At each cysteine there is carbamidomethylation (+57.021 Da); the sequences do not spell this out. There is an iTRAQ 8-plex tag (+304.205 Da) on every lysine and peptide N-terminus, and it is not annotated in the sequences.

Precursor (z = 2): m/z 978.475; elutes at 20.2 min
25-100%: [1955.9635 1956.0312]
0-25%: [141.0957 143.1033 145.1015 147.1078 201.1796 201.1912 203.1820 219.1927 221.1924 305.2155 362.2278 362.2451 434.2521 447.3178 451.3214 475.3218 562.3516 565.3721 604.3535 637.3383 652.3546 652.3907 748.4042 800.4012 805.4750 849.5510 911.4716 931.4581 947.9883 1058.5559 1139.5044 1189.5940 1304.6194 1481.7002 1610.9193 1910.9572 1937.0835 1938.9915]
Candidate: GISGEYFMDSNK, 99%
Modifications: only the fixed ones; Formula: C72[13C]14H134N20[15N]2O27S; Theoretical neutral mass: 1954.9920 Da; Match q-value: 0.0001
Annotated peaks: 451.3214 is y1, 565.3721 is y2, 652.3907 is y3, 1481.7002 is y10, 362.2278 is b1, 475.3218 is b2, 562.3516 is b3, 748.4042 is b5, 911.4716 is b6, 1058.5559 is b7, 1189.5940 is b8, 1304.6194 is b9, 447.3178 is a2, 305.2155 is tag ion

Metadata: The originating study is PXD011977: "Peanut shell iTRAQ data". In terms of species, the sample is from Arachis hypogaea. Experimental condition: run type: fraction series; material: shell; extract: high-pH reversed-phase peptide fraction; itraq channels: mixed treatment conditions. Protease: trypsin. For these measurements the instrument was TripleTOF 5600.